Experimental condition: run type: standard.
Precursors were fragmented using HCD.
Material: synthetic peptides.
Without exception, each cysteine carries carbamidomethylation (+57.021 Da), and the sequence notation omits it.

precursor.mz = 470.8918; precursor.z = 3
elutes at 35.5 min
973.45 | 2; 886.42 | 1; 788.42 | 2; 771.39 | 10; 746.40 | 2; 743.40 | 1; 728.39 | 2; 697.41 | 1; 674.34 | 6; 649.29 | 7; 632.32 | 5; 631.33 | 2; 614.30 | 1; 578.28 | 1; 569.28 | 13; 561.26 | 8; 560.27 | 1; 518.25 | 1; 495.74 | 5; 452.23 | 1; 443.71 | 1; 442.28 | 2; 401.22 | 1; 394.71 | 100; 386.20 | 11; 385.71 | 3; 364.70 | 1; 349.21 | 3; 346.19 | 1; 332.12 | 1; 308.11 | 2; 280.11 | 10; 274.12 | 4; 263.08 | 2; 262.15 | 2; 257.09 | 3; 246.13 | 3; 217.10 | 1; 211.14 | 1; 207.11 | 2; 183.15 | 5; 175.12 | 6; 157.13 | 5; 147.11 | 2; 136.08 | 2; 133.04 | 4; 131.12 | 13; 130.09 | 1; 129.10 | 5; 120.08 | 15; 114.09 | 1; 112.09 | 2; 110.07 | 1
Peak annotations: 175.12 is y1 +R | 262.15 is y2 +S | 578.28 is y4 +CR | 346.19 is y5^2 +L | 788.42 is y6 +P | 394.71 is y6^2 | 452.23 is y7^2 +D | 495.74 is y8^2 +S | 569.28 is y9^2 +F | 649.29 is y10^2 +C | 274.12 is b2 +LC | 401.22 is y3-NH3 | 560.27 is y4-H2O | 561.26 is y4-NH3 | 674.34 is y5-NH3 | 771.39 is y6-NH3 | 385.71 is y6-H2O^2 | 386.20 is y6-NH3^2 | 886.42 is y7-NH3 | 443.71 is y7-NH3^2 | 973.45 is y8-NH3 | 246.13 is a2 | 183.15 is internal PL-CO | 211.14 is internal PL | 280.11 is internal CF-CO | 308.11 is internal CF | 614.30 is internal PLCRS | 112.09 is Imm-R-NH3 | 120.08 is Imm-F | 133.04 is Imm-C(cam)
Interpretation: LCFSDPLCRSR (99%)
Modifications: only the fixed ones
Monoisotopic mass: 1409.6544 Da
Explained intensity: 79%
Neutral mass: 1409.654 Da
Order not fixed by the main ion series: C8-R9